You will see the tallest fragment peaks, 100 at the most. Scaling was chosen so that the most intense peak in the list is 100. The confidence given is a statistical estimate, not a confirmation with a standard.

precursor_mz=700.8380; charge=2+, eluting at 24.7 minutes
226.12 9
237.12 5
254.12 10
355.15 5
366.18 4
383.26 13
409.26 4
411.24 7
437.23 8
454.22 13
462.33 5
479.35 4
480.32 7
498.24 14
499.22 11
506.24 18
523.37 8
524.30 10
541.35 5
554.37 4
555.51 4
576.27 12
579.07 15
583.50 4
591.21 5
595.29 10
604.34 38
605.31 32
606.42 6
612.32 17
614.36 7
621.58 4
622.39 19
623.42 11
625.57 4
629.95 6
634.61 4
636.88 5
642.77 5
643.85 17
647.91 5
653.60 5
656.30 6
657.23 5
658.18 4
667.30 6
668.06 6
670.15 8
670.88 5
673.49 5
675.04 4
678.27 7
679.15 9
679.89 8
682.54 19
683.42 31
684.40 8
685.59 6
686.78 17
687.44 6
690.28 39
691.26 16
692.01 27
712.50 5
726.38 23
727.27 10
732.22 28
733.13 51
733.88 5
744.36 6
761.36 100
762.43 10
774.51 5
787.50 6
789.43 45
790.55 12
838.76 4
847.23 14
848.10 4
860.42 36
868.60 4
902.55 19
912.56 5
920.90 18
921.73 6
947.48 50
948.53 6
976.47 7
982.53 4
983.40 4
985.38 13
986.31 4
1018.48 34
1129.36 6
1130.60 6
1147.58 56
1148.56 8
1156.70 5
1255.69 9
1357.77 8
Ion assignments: -
Candidates: not identified

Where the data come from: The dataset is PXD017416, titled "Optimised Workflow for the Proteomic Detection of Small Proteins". Species: Bacillus subtilis subsp. subtilis str. 168. The sample: strain: 168 trp+; material: cells (intracellular proteins); extract: Lys-C digest; method: LTQ Orbitrap Elite, CID. The method of fragmentation was CID. Fragments were measured at unit resolution, so match them within 0.5 m/z.